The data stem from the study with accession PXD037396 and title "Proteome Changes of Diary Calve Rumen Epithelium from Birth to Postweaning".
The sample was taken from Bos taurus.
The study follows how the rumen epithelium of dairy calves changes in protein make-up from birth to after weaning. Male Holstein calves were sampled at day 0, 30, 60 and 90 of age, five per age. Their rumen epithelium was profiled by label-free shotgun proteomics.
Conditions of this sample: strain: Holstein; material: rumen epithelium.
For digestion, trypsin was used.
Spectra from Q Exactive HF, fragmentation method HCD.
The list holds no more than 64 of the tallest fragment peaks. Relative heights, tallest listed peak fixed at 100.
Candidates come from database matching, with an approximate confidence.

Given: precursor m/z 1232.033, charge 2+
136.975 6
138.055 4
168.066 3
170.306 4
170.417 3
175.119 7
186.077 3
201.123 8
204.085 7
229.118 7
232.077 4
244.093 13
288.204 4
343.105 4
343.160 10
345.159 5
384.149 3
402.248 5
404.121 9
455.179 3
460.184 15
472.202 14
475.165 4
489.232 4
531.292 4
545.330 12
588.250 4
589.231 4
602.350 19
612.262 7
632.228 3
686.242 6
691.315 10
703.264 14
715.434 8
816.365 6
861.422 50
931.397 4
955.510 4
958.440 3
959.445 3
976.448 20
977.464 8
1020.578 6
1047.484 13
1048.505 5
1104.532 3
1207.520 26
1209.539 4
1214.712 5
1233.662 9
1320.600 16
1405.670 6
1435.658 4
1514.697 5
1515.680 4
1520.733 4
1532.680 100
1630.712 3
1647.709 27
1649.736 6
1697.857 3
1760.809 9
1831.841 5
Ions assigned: y1 +R 175.119, y2 +L 288.204, y3 +N 402.248, y4 +E 531.292, y5 +C[+57.0215] 691.315, y7 +GI 861.422, y8 +N[+0.9840] 976.448, y9 +A 1047.484, y10 +C[+57.0215] 1207.520, y11 +I 1320.600, y12 +D 1435.658, y13 +P 1532.680, y14 +D 1647.709, y15 +L 1760.809, y16 +A 1831.841, b2 +DI 229.118, b3 +N 343.160, b4 +E 472.202, b5 +C[+57.0215] 632.228, b6 +A 703.264, b7 +L 816.365, b8 +D 931.397, y8-H2O 958.440, y13-H2O 1514.697, y13-NH3 1515.680, y14-NH3 1630.712, b4-NH3 455.179, b6-NH3 686.242, a2 201.123, int(NE) 244.093, int(C[+57.0215]AL) 345.159, int(NEC[+57.0215]) 404.121, int(C[+57.0215]ALD) 460.184, y8-H2O iso1 959.445
Sequence: DINEC[+57.0215]ALDPDIC[+57.0215]AN[+0.9840]GIC[+57.0215]ENLR
Match probability: 99%
Competing matches: none in contention
Mods: carbamidomethylation on C5, carbamidomethylation on C12, deamidation on N14 and carbamidomethylation on C17
Monoisotopic mass: 2462.0512 Da
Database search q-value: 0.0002
Source protein: Fibrillin-2 (FBN2, F1MTZ4)
Position in protein: 768-788
Order not fixed by the main ion series: D1-I2, G15-I16